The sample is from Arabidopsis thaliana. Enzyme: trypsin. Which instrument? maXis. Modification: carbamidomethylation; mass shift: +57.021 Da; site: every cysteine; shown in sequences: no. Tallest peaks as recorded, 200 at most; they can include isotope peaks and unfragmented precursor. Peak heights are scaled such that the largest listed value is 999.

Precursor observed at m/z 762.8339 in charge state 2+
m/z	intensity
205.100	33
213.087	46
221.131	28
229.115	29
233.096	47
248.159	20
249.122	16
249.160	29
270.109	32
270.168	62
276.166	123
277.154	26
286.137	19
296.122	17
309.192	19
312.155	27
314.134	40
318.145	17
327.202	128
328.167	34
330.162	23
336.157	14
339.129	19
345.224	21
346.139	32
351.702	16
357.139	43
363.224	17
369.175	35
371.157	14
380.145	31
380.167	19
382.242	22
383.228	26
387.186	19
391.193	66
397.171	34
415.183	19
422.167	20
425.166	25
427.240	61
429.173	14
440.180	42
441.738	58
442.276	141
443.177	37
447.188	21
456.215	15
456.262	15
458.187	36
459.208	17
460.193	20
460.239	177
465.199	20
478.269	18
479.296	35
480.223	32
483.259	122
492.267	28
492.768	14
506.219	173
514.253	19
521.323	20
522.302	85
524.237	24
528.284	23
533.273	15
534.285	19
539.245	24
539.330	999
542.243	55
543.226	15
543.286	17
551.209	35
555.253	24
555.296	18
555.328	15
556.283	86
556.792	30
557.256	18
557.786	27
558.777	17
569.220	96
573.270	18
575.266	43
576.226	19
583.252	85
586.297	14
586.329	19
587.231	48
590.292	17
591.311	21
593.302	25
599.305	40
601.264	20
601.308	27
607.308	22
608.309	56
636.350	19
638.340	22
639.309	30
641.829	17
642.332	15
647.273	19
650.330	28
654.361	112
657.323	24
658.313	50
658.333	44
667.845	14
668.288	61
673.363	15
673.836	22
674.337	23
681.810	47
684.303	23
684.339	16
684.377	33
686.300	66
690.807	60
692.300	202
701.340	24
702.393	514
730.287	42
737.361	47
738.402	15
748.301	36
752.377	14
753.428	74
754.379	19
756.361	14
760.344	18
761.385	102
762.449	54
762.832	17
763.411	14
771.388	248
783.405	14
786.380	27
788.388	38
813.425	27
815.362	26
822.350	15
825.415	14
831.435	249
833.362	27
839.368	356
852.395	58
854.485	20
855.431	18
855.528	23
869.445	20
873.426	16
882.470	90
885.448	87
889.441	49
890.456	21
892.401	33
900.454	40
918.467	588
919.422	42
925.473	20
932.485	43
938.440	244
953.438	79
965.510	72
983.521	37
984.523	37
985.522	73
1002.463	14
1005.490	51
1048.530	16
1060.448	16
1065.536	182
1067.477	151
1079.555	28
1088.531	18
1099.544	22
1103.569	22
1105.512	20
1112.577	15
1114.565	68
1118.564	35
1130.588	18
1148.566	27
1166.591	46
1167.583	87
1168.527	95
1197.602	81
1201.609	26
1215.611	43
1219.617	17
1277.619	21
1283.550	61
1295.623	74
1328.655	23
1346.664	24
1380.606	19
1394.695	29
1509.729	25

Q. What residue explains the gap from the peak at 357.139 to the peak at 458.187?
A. Spacing 101.048 -> threonine (T), residue mass 101.048.

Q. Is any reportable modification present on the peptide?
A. Yes, deamidation on N10.

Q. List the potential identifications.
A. SGPDTEVFWN[+0.9840]DTR
Confidence: confident
Competing matches: nothing close

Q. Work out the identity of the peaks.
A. internal-GPD (270.109); y2 (276.166); internal-PDT-H2O (296.122); internal-PDT (314.134); b4-H2O (339.129); b4 (357.139); internal-GPDT (371.157); y3 (391.193); b5-H2O (440.180); internal-PDTE (443.177); b5 (458.187); y4 (506.219); internal-PDTEV (542.243); b6-H2O (569.220); b6 (587.231); b7-H2O (668.288); b7 (686.300); y11 2+ (690.807); y5 (692.300); p 2+ (762.832); b8-H2O (815.362); y6-NH3 (822.350); b8 (833.362); y6 (839.368); y7 (938.440); y8 (1067.477); y9 (1168.527); y10 (1283.550); y11 (1380.606)

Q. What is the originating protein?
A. Eukaryotic translation initiation factor 3 subunit B (TIF3B1, Q9C5Z1), residues 185 to 197; it is shared, with other genes numbering 1.